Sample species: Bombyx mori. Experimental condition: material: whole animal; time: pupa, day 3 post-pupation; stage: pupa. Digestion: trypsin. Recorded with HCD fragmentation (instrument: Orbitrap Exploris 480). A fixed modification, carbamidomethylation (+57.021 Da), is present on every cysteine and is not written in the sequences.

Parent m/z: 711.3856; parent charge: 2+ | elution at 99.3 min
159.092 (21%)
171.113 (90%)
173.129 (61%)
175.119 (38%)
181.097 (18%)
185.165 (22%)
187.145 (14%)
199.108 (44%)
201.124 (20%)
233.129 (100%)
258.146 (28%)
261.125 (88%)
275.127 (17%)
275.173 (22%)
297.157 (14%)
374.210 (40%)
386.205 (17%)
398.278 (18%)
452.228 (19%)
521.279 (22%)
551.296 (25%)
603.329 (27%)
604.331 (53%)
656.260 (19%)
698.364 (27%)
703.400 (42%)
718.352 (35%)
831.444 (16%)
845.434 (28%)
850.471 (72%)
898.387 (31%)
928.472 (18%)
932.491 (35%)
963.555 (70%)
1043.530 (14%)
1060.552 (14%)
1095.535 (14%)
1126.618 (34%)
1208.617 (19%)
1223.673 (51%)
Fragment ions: y2 +QK 275.173; y5 +SLE 604.331; y6 +V 703.400; y7 +F 850.471; y8 +L 963.555; y9 +Y 1126.618; y10 +P 1223.673; b2 +PT 199.108; y2-NH3 258.146; y3-H2O 386.205; y10-H2O(2+) 603.329; b2-H2O 181.097; a2 171.113; internal-SL-CO 173.129; internal-SL 201.124; internal-PY-CO 233.129; internal-PY 261.125; internal-PYL 374.210; internal-PYLF 521.279
Top hit: PTPYLFVSLEQK (99%)
PTMs: none
Monoisotopic mass: 1420.7602 Da
Error: -2.5 ppm
Cleavages seen: 7 of 11
Termini: one end was not made by the enzyme